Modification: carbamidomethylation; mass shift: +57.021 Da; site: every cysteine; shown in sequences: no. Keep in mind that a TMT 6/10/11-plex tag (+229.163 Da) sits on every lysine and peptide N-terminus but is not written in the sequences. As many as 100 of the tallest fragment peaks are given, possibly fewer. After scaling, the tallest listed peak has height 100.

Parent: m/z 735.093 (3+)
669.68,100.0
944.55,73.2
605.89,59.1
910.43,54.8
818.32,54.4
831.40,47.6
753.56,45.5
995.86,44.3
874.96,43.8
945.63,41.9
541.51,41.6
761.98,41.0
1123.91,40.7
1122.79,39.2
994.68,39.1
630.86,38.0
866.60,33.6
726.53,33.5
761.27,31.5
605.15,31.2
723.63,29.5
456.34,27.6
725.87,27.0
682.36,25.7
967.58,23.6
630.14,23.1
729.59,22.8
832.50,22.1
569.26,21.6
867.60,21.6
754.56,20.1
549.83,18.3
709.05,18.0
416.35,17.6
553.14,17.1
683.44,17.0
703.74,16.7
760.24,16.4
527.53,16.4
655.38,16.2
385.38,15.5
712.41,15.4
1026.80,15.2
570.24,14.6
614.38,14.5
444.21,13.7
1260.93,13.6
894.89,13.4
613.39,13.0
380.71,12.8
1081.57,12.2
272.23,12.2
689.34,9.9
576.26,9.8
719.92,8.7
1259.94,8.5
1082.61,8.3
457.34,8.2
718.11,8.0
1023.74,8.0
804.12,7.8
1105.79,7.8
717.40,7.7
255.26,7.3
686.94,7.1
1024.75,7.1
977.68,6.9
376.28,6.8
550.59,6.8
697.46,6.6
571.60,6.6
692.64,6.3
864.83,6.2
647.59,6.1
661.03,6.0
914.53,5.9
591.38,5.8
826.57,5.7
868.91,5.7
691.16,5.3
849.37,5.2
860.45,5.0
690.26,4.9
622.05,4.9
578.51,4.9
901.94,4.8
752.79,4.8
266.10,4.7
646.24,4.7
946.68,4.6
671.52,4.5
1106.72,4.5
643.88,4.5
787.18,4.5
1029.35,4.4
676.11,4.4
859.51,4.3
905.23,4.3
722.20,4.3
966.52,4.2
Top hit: ADCLAALHQQLALLALPR (secure, 99%)
Elemental formula: C95[13C]4H168N27[15N]O26S
Calculated mass: 2202.2510 Da
Intensity explained: 55%
Cleavages seen: 14 of 17
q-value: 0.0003
Residues whose order the peaks leave open: A1-D2, P17-R18
Assignments: 255.26 y2-NH3+, 272.23 y2+, 385.38 y3+, 416.35 b2+, 456.34 y4+, 457.34 y4+ M+1, 541.51 b8++, 576.26 b3+, 605.15 b9++, 630.86 y11++, 669.68 b10++, 682.36 y6+, 686.94 y12++, 689.34 b4+, 690.26 b4+ M+1, 725.87 b11++, 753.56 y7+, 754.56 y7+ M+1, 761.27 b12++, 818.32 b13++, 831.40 b6+, 832.50 b6+ M+1, 866.60 y8+, 867.60 y8+ M+1, 874.96 b14++, 894.89 y16++, 910.43 b15++, 944.55 b7+, 945.63 b7+ M+1, 966.52 b16++, 977.68 y9-NH3+, 994.68 y9+, 1081.57 b8+, 1082.61 b8+ M+1, 1122.79 y10+, 1259.94 y11+

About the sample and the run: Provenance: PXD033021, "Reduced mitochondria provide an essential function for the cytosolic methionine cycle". The analysed material came from Paratrimastix pyriformis. Conditions of this sample: material: cells; tmt channels: differential centrifugation subcellular fractions (LOPIT). Protein cleavage by trypsin. Measured on Orbitrap Fusion (CID). Fragment tolerance: 0.5 m/z.